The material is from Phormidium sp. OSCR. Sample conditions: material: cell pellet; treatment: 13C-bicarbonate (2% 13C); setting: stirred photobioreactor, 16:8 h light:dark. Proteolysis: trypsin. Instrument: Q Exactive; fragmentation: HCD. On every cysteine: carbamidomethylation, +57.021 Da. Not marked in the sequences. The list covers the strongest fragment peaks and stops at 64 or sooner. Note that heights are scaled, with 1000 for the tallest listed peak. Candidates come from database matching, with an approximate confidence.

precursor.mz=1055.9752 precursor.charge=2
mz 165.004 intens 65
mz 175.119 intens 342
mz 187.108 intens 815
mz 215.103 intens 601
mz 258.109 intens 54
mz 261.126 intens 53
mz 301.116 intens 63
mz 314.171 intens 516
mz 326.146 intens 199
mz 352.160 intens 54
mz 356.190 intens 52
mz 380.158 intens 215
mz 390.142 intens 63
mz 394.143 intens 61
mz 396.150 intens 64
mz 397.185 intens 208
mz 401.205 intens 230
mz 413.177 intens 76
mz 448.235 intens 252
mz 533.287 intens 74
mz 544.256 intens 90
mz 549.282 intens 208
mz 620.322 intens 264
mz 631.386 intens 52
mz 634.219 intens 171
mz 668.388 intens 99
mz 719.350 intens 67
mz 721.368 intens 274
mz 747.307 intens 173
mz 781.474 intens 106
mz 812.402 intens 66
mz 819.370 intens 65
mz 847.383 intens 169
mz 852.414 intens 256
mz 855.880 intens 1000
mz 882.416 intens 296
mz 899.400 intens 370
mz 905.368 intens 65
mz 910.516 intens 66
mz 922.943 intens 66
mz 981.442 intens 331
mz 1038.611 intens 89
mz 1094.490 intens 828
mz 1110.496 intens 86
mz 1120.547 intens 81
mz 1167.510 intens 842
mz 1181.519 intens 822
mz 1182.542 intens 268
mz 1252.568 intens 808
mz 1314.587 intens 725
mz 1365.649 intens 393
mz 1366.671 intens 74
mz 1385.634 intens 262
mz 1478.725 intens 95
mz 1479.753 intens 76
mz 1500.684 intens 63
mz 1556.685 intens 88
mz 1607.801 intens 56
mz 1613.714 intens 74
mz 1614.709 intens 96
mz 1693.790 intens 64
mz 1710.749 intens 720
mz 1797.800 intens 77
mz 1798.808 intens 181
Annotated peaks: 175.119: y1 | 187.108: a2 | 215.103: b2 | 314.171: b3 | 326.146: int. PGGN | 397.185: int. PGGNA | 401.205: b4 | 448.235: y3 | 544.256: int. PGGNAF | 549.282: y4 | 620.322: y5 | 721.368: y6 | 847.383: y16-NH3²⁺ | 852.414: y7 | 855.880: y16²⁺ | 899.400: y17²⁺ | 981.442: y8 | 1110.496: y9 | 1167.510: y10 | 1314.587: y11 | 1385.634: y12 | 1556.685: y14 | 1613.714: y15 | 1614.709: y15 13C | 1710.749: y16 | 1797.800: y17
Best match: DVVSPGGNAFGEEMTATCLR
Confidence: 0.99
Alternatives: none close
Molecular formula: C87H139N25O32S2 | Calculated monoisotopic mass: 2109.9459 Da | Explained intensity: 60% | Backbone bonds with an ion: 16 of 19 | Stretches of unproven order: D1-V2, G7-N8, C18-L19